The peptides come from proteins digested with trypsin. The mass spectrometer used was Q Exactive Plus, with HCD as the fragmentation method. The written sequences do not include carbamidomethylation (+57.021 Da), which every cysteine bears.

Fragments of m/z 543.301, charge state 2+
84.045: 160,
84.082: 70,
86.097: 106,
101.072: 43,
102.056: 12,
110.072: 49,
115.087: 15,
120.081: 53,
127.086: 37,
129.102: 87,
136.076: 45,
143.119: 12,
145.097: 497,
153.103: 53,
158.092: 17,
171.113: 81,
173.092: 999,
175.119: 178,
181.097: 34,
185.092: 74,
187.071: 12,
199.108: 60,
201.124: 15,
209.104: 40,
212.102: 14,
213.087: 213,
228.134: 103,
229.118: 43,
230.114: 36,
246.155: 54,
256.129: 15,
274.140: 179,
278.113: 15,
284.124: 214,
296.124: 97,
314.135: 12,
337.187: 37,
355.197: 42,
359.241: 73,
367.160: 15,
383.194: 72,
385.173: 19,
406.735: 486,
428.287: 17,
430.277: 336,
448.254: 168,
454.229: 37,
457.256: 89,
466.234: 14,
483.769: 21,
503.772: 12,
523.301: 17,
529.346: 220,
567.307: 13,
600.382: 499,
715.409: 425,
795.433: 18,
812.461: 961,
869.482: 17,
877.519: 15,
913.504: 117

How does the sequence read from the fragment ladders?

The precursor, m/z 543.301 with charge state 2+, has neutral mass 1084.587 Da.

The y series is read from the C-terminus and starts from water plus a proton (19.018):
y1 175.119: +156.101 = R
y2 246.155: +71.036 = A
y3 359.241: +113.086 = L/I
y4 430.277: +71.036 = A
y5 529.346: +99.069 = V
y6 600.382: +71.036 = A
y7 715.409: +115.027 = D
y8 812.461: +97.052 = P
y9 913.504: +101.043 = T
From the final y ion to the whole peptide (MH+): 172.09 = a gap that could be A + T

b ladder as read from the N-terminus, with a proton (1.007) as the base:
b2 173.092: +172.085 = a gap that could be A + T
b3 274.140: +101.048 = T

These singly charged ions give only part of the sequence: {172.085}TPDAVALAR. Mass does not tell L from I, so L stands for either.

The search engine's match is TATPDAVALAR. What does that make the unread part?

The gap of 172.085 is TA, calculated 172.085.
Its calculated mass is 1084.588 Da, and the precursor gives 1084.587.

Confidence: 99%
Peak identities: 86.10 is imm L/I, 143.12 is internal AV-CO, 145.10 is a2+, 158.09 is y1-NH3+, 171.11 is internal AV, 173.09 is b2+, 175.12 is y1+, 181.10 is internal TP-H2O, 185.09 is internal PD-CO, 187.07 is internal DA, 199.11 is internal TP, 213.09 is internal PD, 246.16 is y2+, 256.13 is b3-H2O+, 274.14 is b3+, 284.12 is internal PDA, 296.12 is internal TPD-H2O, 314.14 is internal TPD, 359.24 is y3+, 383.19 is internal PDAV, 385.17 is internal ATPD, 406.74 is y8++, 430.28 is y4+, 448.25 is y9-H2O++, 454.23 is internal PDAVA, 457.26 is y9++, 483.77 is y10-H2O++, 529.35 is y5+, 600.38 is y6+, 715.41 is y7+, 795.43 is y8-NH3+, 812.46 is y8+, 913.50 is y9+